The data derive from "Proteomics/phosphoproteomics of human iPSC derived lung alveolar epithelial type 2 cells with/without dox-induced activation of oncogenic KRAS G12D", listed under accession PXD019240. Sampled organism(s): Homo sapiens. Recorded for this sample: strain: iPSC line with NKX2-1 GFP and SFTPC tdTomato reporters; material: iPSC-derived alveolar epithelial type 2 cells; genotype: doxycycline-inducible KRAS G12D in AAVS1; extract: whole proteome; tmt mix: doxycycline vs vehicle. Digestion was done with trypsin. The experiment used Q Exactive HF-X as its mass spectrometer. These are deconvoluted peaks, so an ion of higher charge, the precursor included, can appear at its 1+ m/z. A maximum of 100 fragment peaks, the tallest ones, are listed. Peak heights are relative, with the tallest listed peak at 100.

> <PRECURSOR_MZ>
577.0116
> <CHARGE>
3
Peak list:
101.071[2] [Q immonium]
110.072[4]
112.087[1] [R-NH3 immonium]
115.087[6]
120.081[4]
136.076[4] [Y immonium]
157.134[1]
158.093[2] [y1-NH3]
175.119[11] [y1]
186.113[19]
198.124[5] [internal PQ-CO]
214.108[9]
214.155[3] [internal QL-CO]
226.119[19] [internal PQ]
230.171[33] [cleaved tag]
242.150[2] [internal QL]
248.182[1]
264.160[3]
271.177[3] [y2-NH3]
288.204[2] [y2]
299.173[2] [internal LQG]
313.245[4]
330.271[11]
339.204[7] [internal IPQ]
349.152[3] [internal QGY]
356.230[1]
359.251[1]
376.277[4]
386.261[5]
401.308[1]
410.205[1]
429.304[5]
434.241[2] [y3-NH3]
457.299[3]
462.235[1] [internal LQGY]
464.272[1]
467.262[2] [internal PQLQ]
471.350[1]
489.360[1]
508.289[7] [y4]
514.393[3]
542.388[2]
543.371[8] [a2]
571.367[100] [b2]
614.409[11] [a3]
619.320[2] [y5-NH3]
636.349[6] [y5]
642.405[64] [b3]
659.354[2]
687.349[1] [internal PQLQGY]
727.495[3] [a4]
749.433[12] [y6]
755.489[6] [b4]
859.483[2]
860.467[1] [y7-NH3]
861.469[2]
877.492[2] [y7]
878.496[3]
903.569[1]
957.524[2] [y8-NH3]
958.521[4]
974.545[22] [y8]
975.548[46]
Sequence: (+229.16)-IK(+100.02)AIPQLQGYLR
Est. probability: 90%
Alternatives: none
Formula: C77[13C]4H134N19[15N]O21
Calculated monoisotopic mass: 1728.0137 Da
Bonds covered: 9 of 11
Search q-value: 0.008
From protein: Large ribosomal subunit protein eL6 (RPL6, Q02878)
Position in protein: 261-272
Taxon: Homo sapiens